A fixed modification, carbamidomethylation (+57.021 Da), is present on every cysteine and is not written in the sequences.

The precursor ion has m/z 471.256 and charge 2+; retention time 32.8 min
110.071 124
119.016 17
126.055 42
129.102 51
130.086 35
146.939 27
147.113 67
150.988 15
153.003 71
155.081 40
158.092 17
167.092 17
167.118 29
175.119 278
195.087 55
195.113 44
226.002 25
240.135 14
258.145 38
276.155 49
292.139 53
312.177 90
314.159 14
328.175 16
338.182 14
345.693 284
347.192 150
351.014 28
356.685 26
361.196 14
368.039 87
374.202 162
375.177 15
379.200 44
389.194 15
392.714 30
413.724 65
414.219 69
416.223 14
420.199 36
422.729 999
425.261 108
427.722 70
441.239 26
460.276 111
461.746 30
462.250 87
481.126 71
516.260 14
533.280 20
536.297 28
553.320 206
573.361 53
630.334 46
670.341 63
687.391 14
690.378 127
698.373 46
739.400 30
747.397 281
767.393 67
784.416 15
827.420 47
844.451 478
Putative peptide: PPGHQLHR
ID confidence: confident
Close rivals: none close
Mods: none; Share of listed intensity explained: 74%; Bond coverage: 7 of 7; Protein match: Alpha-2-HS-glycoprotein (AHSG, P02765); Species: Homo sapiens; Observed mass: 940.497 Da; Residues whose order the peaks leave open: none
Peak identities:
110.071 124 imm. H
119.016 17 none
126.055 42 none
129.102 51 none
130.086 35 none
146.939 27 none
147.113 67 none
150.988 15 none
153.003 71 none
155.081 40 int. PG
158.092 17 y1-17
167.092 17 int. GH-28
167.118 29 a2
175.119 278 y1
195.087 55 int. GH
195.113 44 b2
226.002 25 none
240.135 14 none
258.145 38 none
276.155 49 none
292.139 53 int. PGH
312.177 90 y2
314.159 14 none
328.175 16 none
338.182 14 none
345.693 284 y5^2
347.192 150 none
351.014 28 none
356.685 26 none
361.196 14 a4
368.039 87 none
374.202 162 y6^2
375.177 15 none
379.200 44 none
389.194 15 b4
392.714 30 none
413.724 65 none
414.219 69 y7-17^2
416.223 14 none
420.199 36 int. PGHQ
422.729 999 y7^2
425.261 108 y3
427.722 70 none
441.239 26 none
460.276 111 none
461.746 30 none
462.250 87 prec-18^2
481.126 71 none
516.260 14 none
533.280 20 int. PGHQL
536.297 28 y4-17
553.320 206 y4
573.361 53 none
630.334 46 b6
670.341 63 int. PGHQLH
687.391 14 none
690.378 127 y5
698.373 46 none
739.400 30 a7
747.397 281 y6
767.393 67 b7
784.416 15 none
827.420 47 y7-17
844.451 478 y7

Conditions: Sample: Homo sapiens. Fragmentation by HCD.